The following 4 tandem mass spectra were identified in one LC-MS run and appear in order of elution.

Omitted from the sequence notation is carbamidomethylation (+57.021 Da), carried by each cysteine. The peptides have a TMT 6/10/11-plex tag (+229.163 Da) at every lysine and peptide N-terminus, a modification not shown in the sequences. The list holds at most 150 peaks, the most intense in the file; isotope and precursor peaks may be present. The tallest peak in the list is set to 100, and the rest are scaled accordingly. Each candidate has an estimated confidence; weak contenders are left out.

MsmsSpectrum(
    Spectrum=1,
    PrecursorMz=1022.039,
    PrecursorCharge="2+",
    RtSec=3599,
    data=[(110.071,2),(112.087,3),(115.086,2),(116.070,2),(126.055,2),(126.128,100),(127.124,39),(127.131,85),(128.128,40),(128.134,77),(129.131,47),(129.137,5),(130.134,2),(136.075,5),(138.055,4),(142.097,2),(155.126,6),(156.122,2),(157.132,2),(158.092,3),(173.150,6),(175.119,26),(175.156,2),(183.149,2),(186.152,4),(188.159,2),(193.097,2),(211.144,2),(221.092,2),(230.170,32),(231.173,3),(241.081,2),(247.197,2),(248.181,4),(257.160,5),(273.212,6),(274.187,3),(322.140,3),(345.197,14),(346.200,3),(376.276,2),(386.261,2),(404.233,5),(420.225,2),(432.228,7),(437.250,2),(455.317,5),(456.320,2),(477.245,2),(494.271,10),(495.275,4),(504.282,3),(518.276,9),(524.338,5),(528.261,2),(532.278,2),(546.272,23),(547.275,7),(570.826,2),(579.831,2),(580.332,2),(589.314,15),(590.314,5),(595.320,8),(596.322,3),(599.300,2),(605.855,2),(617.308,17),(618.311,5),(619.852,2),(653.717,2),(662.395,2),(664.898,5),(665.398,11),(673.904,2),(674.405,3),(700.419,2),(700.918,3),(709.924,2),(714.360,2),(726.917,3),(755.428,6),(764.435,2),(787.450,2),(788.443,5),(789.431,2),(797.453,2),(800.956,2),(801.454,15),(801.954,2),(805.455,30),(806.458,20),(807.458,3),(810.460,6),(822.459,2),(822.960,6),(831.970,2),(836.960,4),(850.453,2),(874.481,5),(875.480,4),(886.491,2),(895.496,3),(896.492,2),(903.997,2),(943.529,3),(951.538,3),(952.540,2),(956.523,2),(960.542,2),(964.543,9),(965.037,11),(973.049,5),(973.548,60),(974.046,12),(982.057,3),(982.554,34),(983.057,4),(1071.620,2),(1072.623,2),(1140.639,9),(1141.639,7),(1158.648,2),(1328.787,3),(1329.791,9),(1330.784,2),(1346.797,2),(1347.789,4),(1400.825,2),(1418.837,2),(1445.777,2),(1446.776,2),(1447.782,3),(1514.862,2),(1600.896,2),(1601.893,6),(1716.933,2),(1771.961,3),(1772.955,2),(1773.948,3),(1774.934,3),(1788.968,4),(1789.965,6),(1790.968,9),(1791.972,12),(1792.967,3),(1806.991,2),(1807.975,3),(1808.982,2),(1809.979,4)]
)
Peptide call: DSNAPKS(ph)PLTGYVR
ID confidence: confident
Calculated mass: 2042.0604 Da; Species: Homo sapiens
Fragment annotation: 175.12 y1, 274.19 y2, 437.25 y3, 494.27 y4, 595.32 y5, 805.46 y7, 345.20 b1, 432.23 b2, 546.27 b3, 617.31 b4, 714.36 b5, 1071.62 b6, 158.09 y1-NH3, 257.16 y2-NH3, 420.23 y3-NH3, 477.25 y4-NH3, 787.45 y7-H2O, 874.48 y8-H3PO4, 1328.79 y10-H3PO4, 664.90 y10-H3PO4++, 700.42 y11-H3PO4++, 1600.90 y13-H3PO4, 800.96 y13-H3PO4++, 528.26 b3-H2O, 599.30 b4-H2O, 1140.64 b7-H3PO4, 570.83 b7-H3PO4++, 404.23 a2, 518.28 a3, 589.31 a4, 973.05 precursor-H3PO4++, 322.14 int TGY, 532.28 int PLTGY, 112.09 R-NH3 immonium, 136.08 Y immonium, 230.17 cleaved tag, 126.13 tag reporter, 127.12 tag reporter, 127.13 tag reporter, 128.13 tag reporter, 128.13 tag reporter, 129.13 tag reporter, 129.14 tag reporter, 130.13 tag reporter, 231.17 cleaved tag 13C, 346.20 b1 13C, 495.28 y4 13C, 547.28 b3 13C, 590.31 a4 13C, 596.32 y5 13C, 618.31 b4 13C, 806.46 y7 13C, 807.46 y7 13C2, 875.48 y8-H3PO4 13C, 1072.62 b6 13C, 1141.64 b7-H3PO4 13C

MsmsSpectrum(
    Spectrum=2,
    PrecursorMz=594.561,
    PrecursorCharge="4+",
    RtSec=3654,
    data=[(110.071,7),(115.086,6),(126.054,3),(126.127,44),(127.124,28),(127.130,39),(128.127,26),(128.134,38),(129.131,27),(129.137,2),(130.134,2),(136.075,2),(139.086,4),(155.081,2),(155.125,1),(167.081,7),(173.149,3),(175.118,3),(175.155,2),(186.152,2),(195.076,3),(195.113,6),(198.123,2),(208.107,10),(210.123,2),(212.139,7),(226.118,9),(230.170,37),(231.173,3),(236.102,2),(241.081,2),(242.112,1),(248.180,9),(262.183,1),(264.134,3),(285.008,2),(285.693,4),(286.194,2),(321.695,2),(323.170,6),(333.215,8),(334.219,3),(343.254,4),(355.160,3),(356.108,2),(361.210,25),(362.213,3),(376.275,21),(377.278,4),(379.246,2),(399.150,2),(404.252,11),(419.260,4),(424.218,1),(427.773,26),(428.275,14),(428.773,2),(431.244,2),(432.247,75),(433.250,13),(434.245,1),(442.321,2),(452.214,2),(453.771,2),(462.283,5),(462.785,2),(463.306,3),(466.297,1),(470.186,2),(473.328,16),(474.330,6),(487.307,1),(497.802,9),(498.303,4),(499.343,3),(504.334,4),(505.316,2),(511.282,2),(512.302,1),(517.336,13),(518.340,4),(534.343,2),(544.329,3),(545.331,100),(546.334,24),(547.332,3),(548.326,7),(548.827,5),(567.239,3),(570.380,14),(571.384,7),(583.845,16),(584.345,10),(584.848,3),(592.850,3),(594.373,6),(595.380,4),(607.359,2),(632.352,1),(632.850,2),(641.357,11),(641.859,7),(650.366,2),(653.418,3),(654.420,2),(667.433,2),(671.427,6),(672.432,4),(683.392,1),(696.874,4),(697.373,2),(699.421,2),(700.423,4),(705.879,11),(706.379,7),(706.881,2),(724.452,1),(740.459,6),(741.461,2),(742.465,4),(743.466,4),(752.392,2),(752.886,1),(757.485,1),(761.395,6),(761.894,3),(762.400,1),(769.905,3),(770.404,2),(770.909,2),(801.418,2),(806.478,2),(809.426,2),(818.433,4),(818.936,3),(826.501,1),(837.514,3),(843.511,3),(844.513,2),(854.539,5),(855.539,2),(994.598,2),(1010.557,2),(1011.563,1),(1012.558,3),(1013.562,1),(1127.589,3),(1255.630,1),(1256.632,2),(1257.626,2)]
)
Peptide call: MALPPQEDATAS(ph)PPRQK
ID confidence: confident
Calculated mass: 2374.2122 Da; Species: Homo sapiens
Fragment annotation: 376.28 y1, 504.33 y2, 757.49 y4, 379.25 y4++, 854.54 y5, 427.77 y5++, 361.21 b1, 432.25 b2, 545.33 b3, 487.31 y2-NH3, 740.46 y4-NH3, 837.51 y5-NH3, 419.26 y5-NH3++, 462.28 y6-H3PO4++, 994.60 y7-H3PO4, 497.80 y7-H3PO4++, 548.33 y8-H3PO4++, 583.85 y9-H3PO4++, 641.36 y10-H3PO4++, 705.88 y11-H3PO4++, 769.91 y12-H3PO4++, 818.43 y13-H3PO4++, 333.22 a1, 404.25 a2, 517.34 a3, 195.11 int PP, 198.12 int PQ-CO, 226.12 int PQ, 323.17 int PPQ, 355.16 int PQE, 452.21 int PPQE, 470.19 int PQED, 567.24 int PPQED, 230.17 cleaved tag, 126.13 tag reporter, 127.12 tag reporter, 127.13 tag reporter, 128.13 tag reporter, 128.13 tag reporter, 129.13 tag reporter, 129.14 tag reporter, 130.13 tag reporter, 231.17 cleaved tag 13C, 334.22 a1 13C, 362.21 b1 13C, 377.28 y1 13C, 428.28 y5++ 13C, 428.77 y5++ 13C2, 433.25 b2 13C, 462.79 y6-H3PO4++ 13C, 498.30 y7-H3PO4++ 13C, 518.34 a3 13C, 546.33 b3 13C, 548.83 y8-H3PO4++ 13C, 584.35 y9-H3PO4++ 13C, 584.85 y9-H3PO4++ 13C2, 641.86 y10-H3PO4++ 13C, 706.38 y11-H3PO4++ 13C, 706.88 y11-H3PO4++ 13C2, 741.46 y4-NH3 13C, 770.40 y12-H3PO4++ 13C, 770.91 y12-H3PO4++ 13C2, 818.94 y13-H3PO4++ 13C, 855.54 y5 13C

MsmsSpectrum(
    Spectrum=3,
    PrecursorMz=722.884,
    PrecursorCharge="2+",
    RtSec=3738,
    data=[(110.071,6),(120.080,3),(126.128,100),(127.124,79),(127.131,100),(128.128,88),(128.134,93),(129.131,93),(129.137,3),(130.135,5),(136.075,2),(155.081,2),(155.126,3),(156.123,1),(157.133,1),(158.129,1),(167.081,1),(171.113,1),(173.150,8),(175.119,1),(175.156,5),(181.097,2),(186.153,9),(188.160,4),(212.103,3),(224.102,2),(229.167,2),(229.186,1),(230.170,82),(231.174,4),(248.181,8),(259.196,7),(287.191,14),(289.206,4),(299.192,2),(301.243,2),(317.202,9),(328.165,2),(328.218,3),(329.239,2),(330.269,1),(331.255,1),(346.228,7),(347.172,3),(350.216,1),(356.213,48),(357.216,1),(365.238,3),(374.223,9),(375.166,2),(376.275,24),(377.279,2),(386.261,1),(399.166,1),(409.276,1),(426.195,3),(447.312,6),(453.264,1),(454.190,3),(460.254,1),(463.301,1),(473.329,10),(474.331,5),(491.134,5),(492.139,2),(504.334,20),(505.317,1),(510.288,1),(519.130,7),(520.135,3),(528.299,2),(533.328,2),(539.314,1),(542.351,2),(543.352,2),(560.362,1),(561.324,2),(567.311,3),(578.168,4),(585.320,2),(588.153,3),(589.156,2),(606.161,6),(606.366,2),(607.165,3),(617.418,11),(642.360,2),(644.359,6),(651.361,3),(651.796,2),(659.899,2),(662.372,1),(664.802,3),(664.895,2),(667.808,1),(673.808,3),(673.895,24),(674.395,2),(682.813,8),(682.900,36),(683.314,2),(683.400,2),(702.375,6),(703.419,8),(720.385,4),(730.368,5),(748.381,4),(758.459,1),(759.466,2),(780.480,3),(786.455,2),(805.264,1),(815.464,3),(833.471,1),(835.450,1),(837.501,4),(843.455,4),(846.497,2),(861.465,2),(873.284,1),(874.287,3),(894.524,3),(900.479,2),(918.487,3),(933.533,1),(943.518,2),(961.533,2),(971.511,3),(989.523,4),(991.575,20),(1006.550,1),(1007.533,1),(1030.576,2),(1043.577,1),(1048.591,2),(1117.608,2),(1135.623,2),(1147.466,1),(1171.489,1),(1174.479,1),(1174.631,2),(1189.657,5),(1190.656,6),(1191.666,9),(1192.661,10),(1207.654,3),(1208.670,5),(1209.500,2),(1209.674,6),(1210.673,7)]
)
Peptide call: GS(ph)PGGYLGAK
ID confidence: confident
Calculated mass: 1443.7529 Da; Species: Homo sapiens
Fragment annotation: 376.28 y1, 447.31 y2, 504.33 y3, 617.42 y4, 780.48 y5, 837.50 y6, 894.52 y7, 991.58 y8, 287.19 b1, 454.19 b2, 356.21 b2-H3PO4, 453.26 b3-H3PO4, 510.29 b4-H3PO4, 567.31 b5-H3PO4, 730.37 b6-H3PO4, 843.46 b7-H3PO4, 900.48 b8-H3PO4, 971.51 b9-H3PO4, 259.20 a1, 426.20 a2, 673.90 precursor-H3PO4++, 212.10 int PGG, 375.17 int PGGY, 136.08 Y immonium, 230.17 cleaved tag, 126.13 tag reporter, 127.12 tag reporter, 127.13 tag reporter, 128.13 tag reporter, 128.13 tag reporter, 129.13 tag reporter, 129.14 tag reporter, 130.14 tag reporter, 231.17 cleaved tag 13C, 357.22 b2-H3PO4 13C, 377.28 y1 13C, 674.40 precursor-H3PO4++ 13C

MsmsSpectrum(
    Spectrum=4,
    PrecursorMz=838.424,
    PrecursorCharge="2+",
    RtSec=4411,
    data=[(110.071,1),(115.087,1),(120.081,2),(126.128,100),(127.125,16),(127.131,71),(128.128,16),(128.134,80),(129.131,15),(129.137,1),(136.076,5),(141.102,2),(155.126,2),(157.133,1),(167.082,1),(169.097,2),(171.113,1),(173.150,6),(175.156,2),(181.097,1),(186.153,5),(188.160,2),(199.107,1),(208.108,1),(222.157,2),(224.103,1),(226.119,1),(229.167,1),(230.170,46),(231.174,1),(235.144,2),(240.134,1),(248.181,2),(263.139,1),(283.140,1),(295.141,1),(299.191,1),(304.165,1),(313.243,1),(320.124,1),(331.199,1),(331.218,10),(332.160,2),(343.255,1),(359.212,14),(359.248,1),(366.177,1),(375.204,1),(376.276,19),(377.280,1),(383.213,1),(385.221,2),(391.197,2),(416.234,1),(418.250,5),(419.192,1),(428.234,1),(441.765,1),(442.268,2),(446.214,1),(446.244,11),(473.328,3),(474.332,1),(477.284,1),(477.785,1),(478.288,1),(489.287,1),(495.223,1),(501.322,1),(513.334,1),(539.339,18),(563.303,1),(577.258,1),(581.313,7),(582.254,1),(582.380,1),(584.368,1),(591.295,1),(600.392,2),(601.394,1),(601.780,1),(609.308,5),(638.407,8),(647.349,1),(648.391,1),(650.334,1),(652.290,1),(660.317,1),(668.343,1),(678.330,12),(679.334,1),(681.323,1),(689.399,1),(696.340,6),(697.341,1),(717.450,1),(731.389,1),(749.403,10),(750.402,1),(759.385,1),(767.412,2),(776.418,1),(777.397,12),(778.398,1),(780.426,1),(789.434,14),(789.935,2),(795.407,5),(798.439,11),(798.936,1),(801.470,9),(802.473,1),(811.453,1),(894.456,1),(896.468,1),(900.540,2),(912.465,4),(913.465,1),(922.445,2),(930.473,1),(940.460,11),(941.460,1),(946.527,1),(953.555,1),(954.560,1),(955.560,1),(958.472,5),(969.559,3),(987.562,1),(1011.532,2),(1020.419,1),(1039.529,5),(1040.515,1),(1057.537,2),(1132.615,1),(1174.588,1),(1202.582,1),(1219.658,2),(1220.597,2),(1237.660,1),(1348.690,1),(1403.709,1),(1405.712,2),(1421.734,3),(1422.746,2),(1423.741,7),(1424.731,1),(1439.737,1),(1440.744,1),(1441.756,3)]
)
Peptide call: ESYS(ph)VYVYK
ID confidence: confident
Calculated mass: 1674.8312 Da
Fragment annotation: 376.28 y1, 539.34 y2, 638.41 y3, 801.47 y4, 900.54 y5, 359.21 b1, 446.24 b2, 609.31 b3, 359.25 y1-NH3, 969.56 y6-H3PO4, 1132.62 y7-H3PO4, 1219.66 y8-H3PO4, 428.23 b2-H2O, 591.30 b3-H2O, 678.33 b4-H3PO4, 777.40 b5-H3PO4, 940.46 b6-H3PO4, 1020.42 b6-H2O, 1039.53 b7-H3PO4, 1202.58 b8-H3PO4, 331.22 a1, 418.25 a2, 581.31 a3, 789.43 precursor-H3PO4++, 235.14 int VY-CO, 263.14 int VY, 136.08 Y immonium, 230.17 cleaved tag, 126.13 tag reporter, 127.13 tag reporter, 127.13 tag reporter, 128.13 tag reporter, 128.13 tag reporter, 129.13 tag reporter, 129.14 tag reporter, 231.17 cleaved tag 13C, 377.28 y1 13C, 679.33 b4-H3PO4 13C, 778.40 b5-H3PO4 13C, 789.94 precursor-H3PO4++ 13C, 802.47 y4 13C, 941.46 b6-H3PO4 13C

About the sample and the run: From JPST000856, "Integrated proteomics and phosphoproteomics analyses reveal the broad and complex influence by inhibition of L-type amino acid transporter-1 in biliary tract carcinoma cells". The sample analysed here came from Homo sapiens. Experimental condition: strain: HuCCT1; material: biliary tract cancer cells; extract: IMAC phosphopeptide enrichment. Digestion enzyme: trypsin. The measurements were made on Q Exactive.